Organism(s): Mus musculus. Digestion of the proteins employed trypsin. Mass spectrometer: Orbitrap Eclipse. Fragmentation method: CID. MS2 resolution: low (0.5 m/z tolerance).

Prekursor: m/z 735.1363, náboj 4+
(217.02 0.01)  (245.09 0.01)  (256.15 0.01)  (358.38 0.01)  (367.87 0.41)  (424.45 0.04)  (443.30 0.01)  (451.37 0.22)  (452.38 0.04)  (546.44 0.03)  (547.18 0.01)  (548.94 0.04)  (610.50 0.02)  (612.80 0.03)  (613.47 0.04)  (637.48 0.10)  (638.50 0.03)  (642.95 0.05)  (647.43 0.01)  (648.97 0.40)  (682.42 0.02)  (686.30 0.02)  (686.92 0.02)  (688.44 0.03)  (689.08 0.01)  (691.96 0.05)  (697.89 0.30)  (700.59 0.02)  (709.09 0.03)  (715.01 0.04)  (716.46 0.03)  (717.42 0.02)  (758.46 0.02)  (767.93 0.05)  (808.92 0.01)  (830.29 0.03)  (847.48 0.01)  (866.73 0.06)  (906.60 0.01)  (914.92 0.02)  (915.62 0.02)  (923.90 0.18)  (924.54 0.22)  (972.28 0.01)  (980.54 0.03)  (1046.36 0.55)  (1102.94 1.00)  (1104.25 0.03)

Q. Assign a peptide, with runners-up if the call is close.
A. [+304.2071]-ANC[+57.0215]PHIVQFGSTDDPFLPWK[+304.2071] - 0.99

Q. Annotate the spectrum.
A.
- y3²⁺, 367.87
- y4²⁺, 424.45
- y1, 451.37
- y1 isotope, 452.38
- y6²⁺, 546.44
- b7²⁺, 548.94
- b8²⁺, 612.80
- y2, 637.48
- y2 isotope, 638.50
- b9²⁺, 686.30
- b10²⁺, 715.01
- y3-H2O, 716.46
- b14-H2O²⁺, 914.92
- b14²⁺, 923.90
- b6-NH3, 980.54
- b16²⁺, 1046.36
- b17²⁺, 1102.94

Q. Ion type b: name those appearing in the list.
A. b7, b8, b9, b10, b14, b16 and b17.

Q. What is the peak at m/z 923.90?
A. The peak at m/z 923.90 is assigned to b14²⁺, which represents the first 14 residues (ANCPHIVQFGSTDD), charge 2+.

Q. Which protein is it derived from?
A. Serine hydrolase RBBP9 (Rbbp9, O88851), residues 125 to 144.